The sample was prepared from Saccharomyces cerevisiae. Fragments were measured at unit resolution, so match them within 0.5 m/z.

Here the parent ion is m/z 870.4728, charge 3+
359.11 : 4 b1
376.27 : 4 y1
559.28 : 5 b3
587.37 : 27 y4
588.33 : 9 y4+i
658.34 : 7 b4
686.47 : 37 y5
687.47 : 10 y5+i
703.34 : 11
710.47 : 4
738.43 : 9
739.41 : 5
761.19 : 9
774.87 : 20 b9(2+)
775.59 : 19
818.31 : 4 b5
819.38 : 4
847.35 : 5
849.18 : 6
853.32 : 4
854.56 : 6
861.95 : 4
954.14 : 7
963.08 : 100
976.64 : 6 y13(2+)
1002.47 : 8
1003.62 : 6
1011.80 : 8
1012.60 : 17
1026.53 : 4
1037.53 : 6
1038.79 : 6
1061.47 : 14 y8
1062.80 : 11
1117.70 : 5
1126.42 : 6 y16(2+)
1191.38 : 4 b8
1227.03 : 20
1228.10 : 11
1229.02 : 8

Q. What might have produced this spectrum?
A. [+229.1629]-ESLVC[+57.0215]VNC[+57.0215]K[+229.1629]PYDVPGGK[+229.1629]
Confidence: very high

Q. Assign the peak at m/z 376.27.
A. m/z: 376.27 | Ion: y1 | Description: the last residue (K), charge 1+

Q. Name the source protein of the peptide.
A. Kynurenine 3-monooxygenase (BNA4, P38169), residues 292 to 308.